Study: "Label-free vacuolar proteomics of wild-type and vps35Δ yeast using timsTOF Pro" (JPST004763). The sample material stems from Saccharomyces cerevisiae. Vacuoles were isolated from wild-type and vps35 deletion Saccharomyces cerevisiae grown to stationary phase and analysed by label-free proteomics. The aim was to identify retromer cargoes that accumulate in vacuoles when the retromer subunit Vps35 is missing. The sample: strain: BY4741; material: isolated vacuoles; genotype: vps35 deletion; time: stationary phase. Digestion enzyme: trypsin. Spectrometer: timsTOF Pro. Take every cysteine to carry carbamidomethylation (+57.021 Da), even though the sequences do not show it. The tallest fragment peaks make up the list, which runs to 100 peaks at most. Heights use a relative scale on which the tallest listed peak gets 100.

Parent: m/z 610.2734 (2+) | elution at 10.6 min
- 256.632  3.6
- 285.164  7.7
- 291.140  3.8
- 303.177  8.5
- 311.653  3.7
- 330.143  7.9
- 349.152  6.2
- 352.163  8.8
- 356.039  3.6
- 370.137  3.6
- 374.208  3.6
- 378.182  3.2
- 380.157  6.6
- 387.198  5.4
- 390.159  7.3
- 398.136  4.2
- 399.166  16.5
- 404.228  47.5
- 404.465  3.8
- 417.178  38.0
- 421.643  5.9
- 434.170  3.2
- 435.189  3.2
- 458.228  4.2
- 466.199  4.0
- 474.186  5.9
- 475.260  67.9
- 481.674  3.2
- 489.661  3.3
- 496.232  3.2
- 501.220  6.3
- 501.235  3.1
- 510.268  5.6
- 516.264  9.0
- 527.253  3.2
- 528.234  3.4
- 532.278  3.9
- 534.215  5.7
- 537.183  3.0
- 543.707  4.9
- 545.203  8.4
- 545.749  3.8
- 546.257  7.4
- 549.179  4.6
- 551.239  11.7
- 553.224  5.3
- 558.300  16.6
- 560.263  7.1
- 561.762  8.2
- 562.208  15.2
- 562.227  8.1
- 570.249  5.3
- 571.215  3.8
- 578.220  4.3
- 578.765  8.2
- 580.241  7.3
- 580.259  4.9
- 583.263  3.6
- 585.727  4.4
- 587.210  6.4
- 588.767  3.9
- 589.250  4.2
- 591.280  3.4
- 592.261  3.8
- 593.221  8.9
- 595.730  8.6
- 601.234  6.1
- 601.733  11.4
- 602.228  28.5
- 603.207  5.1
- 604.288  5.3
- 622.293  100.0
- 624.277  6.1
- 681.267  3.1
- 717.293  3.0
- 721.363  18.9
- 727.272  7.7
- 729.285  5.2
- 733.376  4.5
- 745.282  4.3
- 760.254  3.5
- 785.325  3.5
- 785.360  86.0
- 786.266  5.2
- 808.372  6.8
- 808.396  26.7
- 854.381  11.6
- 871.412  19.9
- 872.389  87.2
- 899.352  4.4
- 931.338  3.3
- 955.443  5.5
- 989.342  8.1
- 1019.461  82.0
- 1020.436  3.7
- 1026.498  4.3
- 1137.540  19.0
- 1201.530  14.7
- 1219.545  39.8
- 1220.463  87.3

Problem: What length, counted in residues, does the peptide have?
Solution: The peptide is 10 residues long.

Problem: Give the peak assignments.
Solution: 285.16 = y2-H2O, 303.18 = y2, 311.65 = y5++, 330.14 = b3-H2O, 387.20 = y3-NH3, 398.14 = internal SYM(+15.99), 404.23 = y3, 417.18 = b4-H2O, 435.19 = b4, 458.23 = y4-NH3, 475.26 = y4, 501.24 = y8-H2O++, 545.20 = internal FSYM(+15.99), 545.75 = y9++, 558.30 = y5-CH4SO, 580.24 = b5-H2O, 604.29 = y5-H2O, 622.29 = y5, 717.29 = a6, 721.36 = y6-CH4SO, 727.27 = b6-H2O, 745.28 = b6, 785.36 = y6, 808.40 = y7-CH4SO, 854.38 = y7-H2O, 872.39 = y7, 899.35 = b8-H2O, 1019.46 = y8, 1026.50 = y9-CH4SO, 1219.55 = p

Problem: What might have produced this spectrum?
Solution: EAFSYM(+15.99)ATQR
Est. probability: 99%

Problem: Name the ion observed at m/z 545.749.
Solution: The ion y9++ gives the peak at m/z 545.749; it corresponds to the last 9 residues (AFSYMATQR), charge 2+.

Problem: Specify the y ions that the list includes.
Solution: y2, y3, y4, y5, y6, y7, y8 and y9.